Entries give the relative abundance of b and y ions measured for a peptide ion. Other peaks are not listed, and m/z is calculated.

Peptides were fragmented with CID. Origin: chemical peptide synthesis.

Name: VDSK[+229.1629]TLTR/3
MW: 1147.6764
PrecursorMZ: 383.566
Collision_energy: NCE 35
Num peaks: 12
175.119 7 y1
215.103 26 b2
276.167 20 y2
302.135 3 b3
330.200 16 b4^2
389.251 13 y3
424.282 12 y5^2
437.266 18 b6^2
467.798 100 y6^2
487.790 2 b7^2
490.298 31 y4
525.311 44 y7^2

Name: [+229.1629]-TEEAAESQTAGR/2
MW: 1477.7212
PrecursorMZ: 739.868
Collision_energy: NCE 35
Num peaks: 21
232.140 3 y2
303.178 11 y3
331.218 17 b1
404.225 9 y4
410.201 3 y8^2
460.260 46 b2
532.284 6 y5
589.303 79 b3
619.316 100 y6
660.340 40 b4
748.358 16 y7
819.396 29 y8
860.420 95 b6
890.433 63 y9
947.452 17 b7
1019.475 51 y10
1075.510 16 b8
1148.518 31 y11
1176.558 12 b9
1247.595 7 b10
1304.617 19 b11

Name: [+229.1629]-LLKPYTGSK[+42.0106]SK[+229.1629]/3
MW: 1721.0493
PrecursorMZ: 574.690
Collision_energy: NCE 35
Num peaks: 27
292.720 2 b3^2
317.210 9 y3^2
341.247 1 b4^2
343.254 1 b1
360.726 9 y4^2
376.276 34 y1
389.237 6 y5^2
422.778 4 b5^2
439.761 27 y6^2
463.308 100 y2
473.302 25 b6^2
501.813 6 b7^2
521.293 4 y7^2
545.329 16 b8^2
584.433 64 b3
630.382 62 b9^2
633.413 23 y3
673.898 13 b10^2
720.445 14 y4
777.467 38 y5
844.549 13 b5
878.514 18 y6
945.597 9 b6
1002.619 4 b7
1041.578 1 y7
1089.651 2 b8
1138.631 2 y8

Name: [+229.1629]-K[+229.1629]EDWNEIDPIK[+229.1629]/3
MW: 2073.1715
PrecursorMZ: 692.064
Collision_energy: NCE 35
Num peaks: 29
293.710 2 y3^2
294.218 2 b1^2
358.739 4 b2^2
376.276 16 y1
407.765 2 y5^2
416.252 25 b3^2
472.287 9 y6^2
489.360 3 y2
509.292 3 b4^2
529.308 4 y7^2
566.314 11 b5^2
586.413 64 y3
587.428 22 b1
622.348 6 y8^2
630.835 47 b6^2
679.861 53 y9^2
701.440 9 y4
716.471 3 b2
744.890 100 b8^2
793.417 4 b9^2
814.524 5 y5
831.498 5 b3
849.959 4 b10^2
943.566 3 y6
1017.577 1 b4
1057.609 1 y7
1131.620 3 b5
1243.688 6 y8
1488.773 2 b8

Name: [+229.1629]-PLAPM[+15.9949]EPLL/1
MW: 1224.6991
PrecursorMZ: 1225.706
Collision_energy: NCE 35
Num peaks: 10
440.307 32 b2
471.281 2 y4
511.344 100 b3
608.397 4 b4
715.370 38 y6
755.432 7 b5
786.407 12 y7
884.475 81 b6
981.528 6 b7
1094.612 56 b8

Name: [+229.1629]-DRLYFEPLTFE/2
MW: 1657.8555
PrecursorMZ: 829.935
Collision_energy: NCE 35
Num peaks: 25
295.129 6 y2
345.197 6 b1
396.177 2 y3
462.761 3 b5^2
501.298 3 b2
509.261 3 y4
527.282 26 b6^2
575.808 25 b7^2
606.313 20 y5
614.382 10 b3
632.350 31 b8^2
657.840 6 y10^2
682.874 67 b9^2
735.356 18 y6
756.408 100 b10^2
777.446 22 b4
882.424 2 y7
924.514 13 b5
1045.488 3 y8
1053.557 45 b6
1150.609 1 b7
1158.572 1 y9
1263.693 12 b8
1314.673 8 y10
1364.741 7 b9